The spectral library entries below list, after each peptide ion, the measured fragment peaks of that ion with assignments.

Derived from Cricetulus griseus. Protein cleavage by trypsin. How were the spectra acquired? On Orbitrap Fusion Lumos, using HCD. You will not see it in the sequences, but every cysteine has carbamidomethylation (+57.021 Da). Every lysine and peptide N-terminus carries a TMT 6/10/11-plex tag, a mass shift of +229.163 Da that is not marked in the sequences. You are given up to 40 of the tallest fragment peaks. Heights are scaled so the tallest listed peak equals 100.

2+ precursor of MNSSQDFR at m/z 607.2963
120.081 12 immonium F
158.093 6 y1-17
175.119 18 y1
178.257 4
178.264 7
188.160 2
190.098 6
230.170 27 whole tag
235.108 3
248.181 8
287.151 2
305.161 13 y2-17
322.188 100 y2
333.216 7 a1
361.211 10 b1
376.277 3
447.259 2 a2
475.254 9 b2
534.292 5 a3
562.286 9 b3
621.323 5 a4
631.307 4 b4-18
649.318 9 b4
666.344 3
739.337 2 y6
749.382 5 a5
777.377 8 b5
820.419 5
836.354 2 y7-17
853.380 7 y7
875.377 6 b6-17
892.403 48 b6
984.420 5
1038.438 2
1039.440 2
1041.444 3
1055.458 8
1056.460 12
1058.467 11
1059.464 17
How sure: almost certain

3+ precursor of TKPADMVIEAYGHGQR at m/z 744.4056
175.119 8 y1
178.263 10
230.170 37 whole tag
248.181 9
330.745 8
331.218 6 b1
344.742 9 b2^2
349.244 4
360.200 5 y3
376.276 6
377.240 6
414.789 4
450.307 5
485.799 9
486.300 100 b5^2
537.823 5
551.821 38 b6^2
554.280 11 y5
587.357 13
601.355 33 b7^2
645.384 9
657.897 12 b8^2
688.476 5 b2
717.343 11 y6
722.418 16 b9^2
757.937 8 b10^2
788.380 24 y7
817.475 5
917.423 26 y8
971.593 12 b5
1030.507 27 y9
1037.544 7
1039.046 11
1102.633 7 b6
1111.548 12
1129.575 9 y10
1201.702 5 b7
1260.616 24 y11
1375.642 5 y12
1543.732 20 y14
How sure: almost certain